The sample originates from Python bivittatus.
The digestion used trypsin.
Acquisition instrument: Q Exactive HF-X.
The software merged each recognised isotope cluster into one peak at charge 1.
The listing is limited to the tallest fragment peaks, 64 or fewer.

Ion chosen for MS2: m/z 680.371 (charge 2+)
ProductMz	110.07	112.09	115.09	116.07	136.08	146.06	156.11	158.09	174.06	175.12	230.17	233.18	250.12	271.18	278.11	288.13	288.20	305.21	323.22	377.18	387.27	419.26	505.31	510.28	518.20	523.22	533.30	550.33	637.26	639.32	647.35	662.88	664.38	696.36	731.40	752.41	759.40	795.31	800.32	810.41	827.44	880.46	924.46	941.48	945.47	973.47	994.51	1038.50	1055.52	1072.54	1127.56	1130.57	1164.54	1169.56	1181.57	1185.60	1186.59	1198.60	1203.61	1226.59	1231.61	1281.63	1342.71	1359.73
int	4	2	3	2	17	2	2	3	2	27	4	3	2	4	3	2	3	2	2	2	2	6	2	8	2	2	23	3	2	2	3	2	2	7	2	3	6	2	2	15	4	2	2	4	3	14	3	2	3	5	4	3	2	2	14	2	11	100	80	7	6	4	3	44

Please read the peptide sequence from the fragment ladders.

Precursor: m/z 680.371; charge: 2+; neutral mass: 1358.727 Da.

y series, read from the C-terminus, beginning at water plus a proton (19.018):
y1 175.12: +156.10 = R
y2 288.20: +113.08 = L/I
y3 387.27: +99.07 = V
y4 550.33: +163.06 = Y
y5 664.38: +114.05 = N
y6 827.44: +163.06 = Y
y7 941.48: +114.04 = N
Beyond the last y ion, up to the whole peptide (MH+): 418.25 = N with the terminal +304.21

b series, reading in from the N-terminus, initial value a proton (1.007):
b1 419.26: +418.25 = N with the terminal +304.21
b2 533.30: +114.04 = N
b3 696.36: +163.06 = Y
b4 810.41: +114.05 = N
b5 973.47: +163.06 = Y
b6 1072.54: +99.07 = V
Delta mass, final b ion to full peptide (MH+ minus water): 269.18 = tentatively L/I + R, order unknown

This spectrum was matched to [TMTpro]-NNYNYVIR, which has a computed mass of 1358.727 Da. The mass differences alone cannot distinguish L from I.

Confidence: very high
Annotation:
1359.73 → precursor
175.12 → y1
533.30 → b2
136.08 → imm. Y
810.41 → b4
973.47 → b5
696.36 → b3
419.26 → b1
1072.54 → b6
271.18 → y2-NH3
941.48 → y7
827.44 → y6
945.47 → a5
288.20 → y2
550.33 → y4
647.35 → y5-NH3
158.09 → y1-NH3
305.21 → tag ion
924.46 → y7-NH3
387.27 → y3
664.38 → y5
505.31 → a2
377.18 → int NYV
112.09 → imm. R-NH3